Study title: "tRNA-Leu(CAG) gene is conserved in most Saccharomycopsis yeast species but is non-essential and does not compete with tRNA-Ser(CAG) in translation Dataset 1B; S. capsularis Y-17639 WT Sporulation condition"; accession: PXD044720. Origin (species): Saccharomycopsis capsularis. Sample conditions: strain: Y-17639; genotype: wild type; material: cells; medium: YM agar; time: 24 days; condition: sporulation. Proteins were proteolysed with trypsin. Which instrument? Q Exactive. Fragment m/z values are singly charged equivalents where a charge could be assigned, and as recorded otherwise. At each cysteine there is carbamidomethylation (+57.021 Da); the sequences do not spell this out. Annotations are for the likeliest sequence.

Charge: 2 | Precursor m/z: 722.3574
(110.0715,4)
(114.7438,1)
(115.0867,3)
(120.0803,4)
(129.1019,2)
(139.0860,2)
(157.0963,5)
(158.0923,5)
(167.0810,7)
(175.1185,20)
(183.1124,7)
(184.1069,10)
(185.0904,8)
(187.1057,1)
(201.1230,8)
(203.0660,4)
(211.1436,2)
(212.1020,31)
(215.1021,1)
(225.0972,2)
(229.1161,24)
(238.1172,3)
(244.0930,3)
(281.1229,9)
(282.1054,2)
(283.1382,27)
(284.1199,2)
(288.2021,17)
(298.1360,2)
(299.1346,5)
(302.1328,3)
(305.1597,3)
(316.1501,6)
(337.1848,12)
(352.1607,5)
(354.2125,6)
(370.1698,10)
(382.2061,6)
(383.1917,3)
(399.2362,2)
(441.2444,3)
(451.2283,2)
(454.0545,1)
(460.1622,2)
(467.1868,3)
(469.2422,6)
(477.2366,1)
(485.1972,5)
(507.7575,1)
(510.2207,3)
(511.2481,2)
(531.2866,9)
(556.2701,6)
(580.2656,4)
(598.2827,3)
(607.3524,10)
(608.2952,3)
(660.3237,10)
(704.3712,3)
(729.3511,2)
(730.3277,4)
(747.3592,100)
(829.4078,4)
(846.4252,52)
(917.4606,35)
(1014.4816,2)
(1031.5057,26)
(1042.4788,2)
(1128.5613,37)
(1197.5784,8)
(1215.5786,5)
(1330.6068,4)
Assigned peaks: y1 = 175.12 | y2 = 288.20 | y4 = 531.29 | y5 = 660.32 | y6 = 747.36 | y7 = 846.43 | y8 = 917.46 | y9 = 1031.51 | y10 = 1128.56 | y11 = 1215.58 | y11^2+ = 608.30 | y12 = 1330.61 | b2 = 229.12 | b3 = 316.15 | b6 = 598.28 | y1-17 = 158.09 | y3-18 = 399.24 | y6-18 = 729.35 | y6-17 = 730.33 | y7-17 = 829.41 | y9-17 = 1014.48 | y10-17^2+ = 556.27 | y11-18 = 1197.58 | b3-18 = 298.14 | b5-17 = 510.22 | b6-18 = 580.27 | a2 = 201.12 | SP-28 internal = 157.10 | SP-18 internal = 167.08 | PN-28 internal = 184.11 | SP internal = 185.09 | VS internal = 187.11 | DS internal = 203.07 | PN internal = 212.10 | EN internal = 244.09 | SPN-18 internal = 281.12 | PNA internal = 283.14 | SPN internal = 299.13 | SPNA internal = 370.17 | PNAV internal = 382.21 | SENE internal = 460.16
Top candidate: IDSPNAVSENELR
Confidence: almost certain, 99%
PTMs: none
Elemental formula: C59H98N18O24
Precursor mass error: +0.1 ppm
Matched intensity: 84%
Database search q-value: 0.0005
Protein match: Small COPII coat GTPase SAR1 (DASC09_042780, A0AAV5QQ84)
Position in protein: 131-143
Residues the ladder does not order: N10-E11